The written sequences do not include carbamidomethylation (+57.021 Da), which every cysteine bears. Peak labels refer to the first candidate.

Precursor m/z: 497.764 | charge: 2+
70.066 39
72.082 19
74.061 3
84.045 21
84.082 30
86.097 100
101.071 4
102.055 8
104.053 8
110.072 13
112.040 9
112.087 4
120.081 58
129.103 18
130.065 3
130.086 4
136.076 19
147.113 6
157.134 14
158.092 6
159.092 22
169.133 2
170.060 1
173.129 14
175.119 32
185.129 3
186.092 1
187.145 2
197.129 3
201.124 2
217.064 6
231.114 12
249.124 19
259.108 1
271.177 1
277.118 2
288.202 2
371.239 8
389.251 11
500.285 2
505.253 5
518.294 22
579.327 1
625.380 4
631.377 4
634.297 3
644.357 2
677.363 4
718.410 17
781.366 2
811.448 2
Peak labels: y1 +R = 175.12; y2 +L = 288.20; y3 +T = 389.25; y4 +E = 518.29; y5 +I = 631.38; y6 +S = 718.41; b2 +EF = 277.12; y1-NH3 = 158.09; y2-NH3 = 271.18; y3-H2O = 371.24; y4-H2O = 500.29; b2-H2O = 259.11; a1 = 102.06; a2 = 249.12; internal SI-CO = 173.13; internal SI = 201.12; Imm-T = 74.06; Imm-E-H2O = 84.05; Imm-L/I = 86.10; Imm-R-NH3 = 112.09; Imm-F = 120.08
Best hit: EFSIETLR
Confidence: tentative
Runners-up: EFSIETIR, tentative

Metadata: This one is from Arabidopsis thaliana. Recorded for this sample: strain: Col-0; material: roots; treatment: naphthyl acetic acid; dose: 5 µM; time: 3 days after treatment (17 days growth); medium: 0.3x Murashige and Skoog, 1% sucrose, liquid; extract: anti-GFP co-immunoprecipitation of crosslinked microsomes. Proteins were proteolysed with trypsin. Recorded on Q Exactive.